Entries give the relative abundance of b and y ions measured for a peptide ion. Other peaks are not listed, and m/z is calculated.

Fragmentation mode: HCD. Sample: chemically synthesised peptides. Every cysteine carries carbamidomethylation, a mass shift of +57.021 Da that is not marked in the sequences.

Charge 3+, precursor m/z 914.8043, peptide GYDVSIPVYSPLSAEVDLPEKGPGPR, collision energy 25
175.119 <1> (y1)
221.092 <2> (b2)
336.119 <12> (b3)
419.233 <1> (y8++)
426.246 <1> (y4)
435.187 <4> (b4)
483.267 <2> (y5)
522.219 <5> (b5)
611.362 <1> (y6)
635.304 <7> (b6)
726.378 <1> (y14++)
831.446 <5> (y16++)
837.458 <3> (y8)
874.963 <4> (y17++)
950.542 <4> (y9)
956.494 <5> (y18++)
1006.028 <2> (y19++)
1054.555 <100> (y20++)
1065.569 <2> (y10)
1111.097 <4> (y21++)
1154.613 <8> (y22++)
1164.637 <1> (y11)
1178.573 <1> (b11)
1204.147 <1> (y23++)
1261.661 <1> (y24++)
1293.680 <1> (y12)
1364.717 <1> (y13)
1451.749 <1> (y14)
1661.886 <1> (y16)

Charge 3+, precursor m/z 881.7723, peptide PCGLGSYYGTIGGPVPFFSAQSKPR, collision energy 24
175.119 <4> (y1)
258.091 <20> (b2)
272.172 <10> (y2)
315.112 <7> (b3)
387.217 <3> (y7++)
400.267 <3> (y3)
428.196 <16> (b4)
460.751 <3> (y8++)
485.218 <6> (b5)
487.299 <5> (y4)
534.285 <2> (y9++)
572.250 <6> (b6)
582.812 <100> (y10++)
615.357 <5> (y5)
680.872 <11> (y12++)
686.394 <6> (y6)
709.383 <11> (y13++)
735.313 <10> (b7)
737.894 <24> (y14++)
773.426 <13> (y7)
794.436 <8> (y15++)
844.960 <10> (y16++)
873.470 <22> (y17++)
898.376 <9> (b8)
920.495 <14> (y8)
955.002 <15> (y18++)
1036.534 <11> (y19++)
1056.446 <11> (b10)
1067.563 <7> (y9)
1080.050 <3> (y20++)
1108.560 <23> (y21++)
1164.616 <88> (y10)
1165.102 <5> (y22++)
1169.530 <11> (b11)
1193.613 <26> (y23++)
1226.551 <7> (b12)
1263.684 <3> (y11)
1273.628 <8> (y24++)
1283.573 <20> (b13)
1360.737 <6> (y12)
1417.759 <3> (y13)
1474.780 <10> (y14)
1479.694 <23> (b15)

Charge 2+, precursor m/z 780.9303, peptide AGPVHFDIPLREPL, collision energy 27
132.102 <2> (y1)
226.119 <17> (b3)
229.155 <20> (y2)
325.187 <11> (b4)
358.197 <2> (y3)
462.246 <56> (b5)
514.298 <8> (y4)
602.335 <9> (b11++)
609.314 <33> (b6)
618.840 <100> (y10++)
627.382 <2> (y5)
666.857 <35> (b12++)
668.375 <3> (y11++)
715.383 <9> (b13++)
716.901 <48> (y12++)
745.412 <22> (y13++)
837.425 <34> (b8)
837.519 <23> (y7)
934.478 <1> (b9)
952.546 <50> (y8)
1047.562 <4> (b10)
1099.615 <72> (y9)
1203.663 <3> (b11)
1236.674 <43> (y10)
1332.706 <8> (b12)
1335.742 <6> (y11)

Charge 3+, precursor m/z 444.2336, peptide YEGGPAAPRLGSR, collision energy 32
175.119 <4> (y1)
262.151 <1> (y2)
293.113 <5> (b2)
319.172 <1> (y3)
343.209 <2> (y6++)
350.135 <1> (b3)
378.727 <4> (y7++)
414.246 <3> (y8++)
432.257 <1> (y4)
462.772 <10> (y9++)
491.283 <7> (y10++)
519.794 <100> (y11++)
584.315 <34> (y12++)
685.410 <1> (y6)
756.448 <1> (y7)
827.485 <1> (y8)

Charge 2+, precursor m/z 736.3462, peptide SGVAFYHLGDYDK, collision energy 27
145.061 <4> (b2)
147.113 <26> (y1)
244.129 <84> (b3)
262.140 <21> (y2)
315.166 <52> (b4)
424.201 <8> (y7++)
425.203 <39> (y3)
462.235 <23> (b5)
505.733 <11> (y8++)
540.230 <8> (y4)
579.267 <36> (y9++)
597.251 <46> (y5)
605.780 <2> (b11++)
614.785 <100> (y10++)
625.298 <11> (b6)
663.293 <1> (b12++)
664.320 <29> (y11++)
692.830 <16> (y12++)
710.336 <42> (y6)
762.357 <19> (b7)
847.394 <65> (y7)
875.441 <19> (b8)
932.462 <4> (b9)
1010.458 <67> (y8)
1047.489 <22> (b10)
1157.526 <53> (y9)
1210.553 <10> (b11)
1228.563 <43> (y10)
1325.580 <19> (b12)
1327.632 <2> (y11)